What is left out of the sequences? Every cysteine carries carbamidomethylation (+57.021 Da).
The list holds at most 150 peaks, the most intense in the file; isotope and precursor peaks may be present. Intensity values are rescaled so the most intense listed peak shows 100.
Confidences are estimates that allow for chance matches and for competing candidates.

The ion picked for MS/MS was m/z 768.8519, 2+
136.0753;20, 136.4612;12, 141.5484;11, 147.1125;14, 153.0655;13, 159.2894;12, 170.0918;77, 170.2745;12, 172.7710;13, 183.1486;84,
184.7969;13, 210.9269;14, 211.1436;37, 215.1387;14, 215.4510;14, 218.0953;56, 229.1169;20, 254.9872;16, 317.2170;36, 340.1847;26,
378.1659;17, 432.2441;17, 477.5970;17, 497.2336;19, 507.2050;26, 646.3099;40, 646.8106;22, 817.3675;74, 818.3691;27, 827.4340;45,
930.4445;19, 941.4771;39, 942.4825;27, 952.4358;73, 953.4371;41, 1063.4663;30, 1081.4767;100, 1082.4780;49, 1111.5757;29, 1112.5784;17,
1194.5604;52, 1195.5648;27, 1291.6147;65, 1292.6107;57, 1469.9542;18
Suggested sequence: NMPLEGDSNFDGLK, 0.99
Precursor mass error: -2.2 ppm
Backbone bonds with an ion: 7 of 13
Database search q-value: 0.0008
Source protein: D-isomer specific 2-hydroxyacid dehydrogenase, NAD-binding (Fjoh_2461, A5FH27)
Observed mass: 1535.689 Da
Residues whose order the peaks leave open: N1-M2, G6-F10, G12-L13
Assignments:
m/z 147.1125: y1
m/z 183.1486: PL-CO internal
m/z 211.1436: PL internal
m/z 218.0953: a2
m/z 317.2170: y3
m/z 340.1847: PLE internal
m/z 432.2441: y4
m/z 646.3099: y12^2
m/z 646.8106: y12^2+i
m/z 952.4358: y9
m/z 953.4371: y9+i
m/z 1063.4663: y10-H2O
m/z 1081.4767: y10
m/z 1082.4780: y10+i
m/z 1194.5604: y11
m/z 1195.5648: y11+i
m/z 1291.6147: y12
m/z 1292.6107: y12+i

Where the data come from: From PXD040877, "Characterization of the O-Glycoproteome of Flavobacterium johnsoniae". The sample is from Flavobacterium johnsoniae UW101. Experimental condition: strain: UW101; extract: SDS-PAGE gel bands, trypsin digest. Proteolytic enzyme: trypsin. Data acquired on Orbitrap Fusion Lumos.